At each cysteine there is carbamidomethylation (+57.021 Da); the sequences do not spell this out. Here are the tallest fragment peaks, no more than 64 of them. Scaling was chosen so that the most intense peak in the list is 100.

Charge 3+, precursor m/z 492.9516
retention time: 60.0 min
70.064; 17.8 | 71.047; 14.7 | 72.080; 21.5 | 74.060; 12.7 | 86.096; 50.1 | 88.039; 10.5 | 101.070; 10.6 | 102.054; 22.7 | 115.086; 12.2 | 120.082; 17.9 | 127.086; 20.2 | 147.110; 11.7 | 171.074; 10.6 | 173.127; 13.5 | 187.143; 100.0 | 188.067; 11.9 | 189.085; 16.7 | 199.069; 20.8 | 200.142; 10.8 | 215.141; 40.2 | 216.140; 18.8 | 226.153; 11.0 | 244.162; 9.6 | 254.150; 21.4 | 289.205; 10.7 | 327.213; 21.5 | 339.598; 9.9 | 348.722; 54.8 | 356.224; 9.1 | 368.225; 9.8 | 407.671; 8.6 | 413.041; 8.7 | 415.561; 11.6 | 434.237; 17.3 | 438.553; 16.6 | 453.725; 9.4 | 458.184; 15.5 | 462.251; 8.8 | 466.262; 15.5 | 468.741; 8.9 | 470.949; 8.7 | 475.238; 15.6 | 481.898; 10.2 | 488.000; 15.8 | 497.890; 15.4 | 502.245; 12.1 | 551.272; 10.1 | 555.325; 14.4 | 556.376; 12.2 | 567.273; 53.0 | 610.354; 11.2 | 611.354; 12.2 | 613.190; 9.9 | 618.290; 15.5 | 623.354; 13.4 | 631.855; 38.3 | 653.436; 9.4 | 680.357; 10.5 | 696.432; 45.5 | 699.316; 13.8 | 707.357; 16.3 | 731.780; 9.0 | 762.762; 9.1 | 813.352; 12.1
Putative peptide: TLPGPVTDPAK(+43.01)LPK - doubtful, 15% or TLPGPVTDPAKLPK(+43.01) - doubtful, 15% or none of these - leaning, 70%
These differ only in where the modification sits.
Observed mass: 1475.833 Da
Fragment ions (best match): 187.143 (a2+); 348.722 (y6++); 567.273 (int. PGPVTD); 86.096 (L/I immonium); 696.432 (y6+); 215.141 (b2+); 631.855 (y12++); 72.080 (V immonium); 254.150 (int. GPV); 70.064 (P immonium); 466.262 (b5+); 623.354 (y12-NH3++); 74.060 (y1++); 147.110 (y1+); 226.153 (y2-H2O+); 88.039 (D immonium); 244.162 (y2+)

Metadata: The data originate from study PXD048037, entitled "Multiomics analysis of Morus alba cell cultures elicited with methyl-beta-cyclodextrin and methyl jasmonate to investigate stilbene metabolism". Source organism: Morus alba. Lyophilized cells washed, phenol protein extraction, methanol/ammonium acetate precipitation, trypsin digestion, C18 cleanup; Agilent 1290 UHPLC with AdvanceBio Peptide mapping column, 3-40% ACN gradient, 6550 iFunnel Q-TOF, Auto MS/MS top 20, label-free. Conditions of this sample: material: suspension culture cells; extract: total protein, phenol extraction, tryptic digest. The protease used was trypsin. Instrument used: 6550 iFunnel Q-TOF LC/MS. Fragmentation used: CID.